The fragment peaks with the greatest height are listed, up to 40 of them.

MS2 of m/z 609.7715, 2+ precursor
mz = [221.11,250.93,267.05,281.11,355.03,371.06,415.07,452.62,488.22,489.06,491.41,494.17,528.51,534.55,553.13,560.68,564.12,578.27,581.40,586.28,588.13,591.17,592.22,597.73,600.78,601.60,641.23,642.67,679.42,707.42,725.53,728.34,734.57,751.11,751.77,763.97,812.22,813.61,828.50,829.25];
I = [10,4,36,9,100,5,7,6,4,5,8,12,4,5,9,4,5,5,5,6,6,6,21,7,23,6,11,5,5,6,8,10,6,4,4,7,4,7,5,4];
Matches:
1. TEFLSFMNTE, weak, 45%
2. another sequence or form, weak, 55%
Peaks accounted for:
494.17: y4
641.23: y5
728.34: y6
491.41: b4
578.27: b5
725.53: b6
707.42: b6-H2O
600.78: parent-H2O^2+

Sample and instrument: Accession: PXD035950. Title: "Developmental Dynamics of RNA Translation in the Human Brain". The sample comes from Homo sapiens. Enzyme used for proteolysis: trypsin. The measurements used LTQ Orbitrap Velos as the mass spectrometer and CID for fragmentation. Expect fragment mass errors of up to 0.5 m/z.